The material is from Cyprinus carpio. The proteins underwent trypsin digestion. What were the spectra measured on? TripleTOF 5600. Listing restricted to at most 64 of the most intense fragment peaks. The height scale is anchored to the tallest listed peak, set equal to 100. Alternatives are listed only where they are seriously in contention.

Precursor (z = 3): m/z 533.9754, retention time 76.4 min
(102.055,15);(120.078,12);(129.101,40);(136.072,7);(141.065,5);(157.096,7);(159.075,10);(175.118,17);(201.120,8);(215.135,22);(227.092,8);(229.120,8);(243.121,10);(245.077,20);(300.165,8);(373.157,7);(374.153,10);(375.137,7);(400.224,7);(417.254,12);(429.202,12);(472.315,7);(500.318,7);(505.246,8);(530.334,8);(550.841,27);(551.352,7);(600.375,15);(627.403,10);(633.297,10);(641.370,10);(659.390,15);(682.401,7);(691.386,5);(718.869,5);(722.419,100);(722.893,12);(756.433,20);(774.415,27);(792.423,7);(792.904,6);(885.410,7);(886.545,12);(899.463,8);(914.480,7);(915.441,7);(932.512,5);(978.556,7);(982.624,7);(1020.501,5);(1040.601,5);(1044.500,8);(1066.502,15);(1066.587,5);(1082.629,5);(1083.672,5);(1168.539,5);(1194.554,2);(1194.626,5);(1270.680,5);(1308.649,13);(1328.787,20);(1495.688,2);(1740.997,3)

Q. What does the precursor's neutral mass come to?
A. 1598.904 Da, i.e. (m/z − 1.00728) × 3.

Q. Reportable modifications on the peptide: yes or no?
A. No reportable modification.

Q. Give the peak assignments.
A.
mz,ion
175.118,y1 +R
886.545,y7
500.318,y8^2+ +I
550.841,y9^2+ +T
600.375,y10^2+ +V
1328.787,y11 +E
157.096,b2 +GV
756.433,y6-NH3
129.101,a2
102.055,immonium E

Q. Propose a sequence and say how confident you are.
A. GVDEVTIIETLVRR
Match confidence: secure, 99%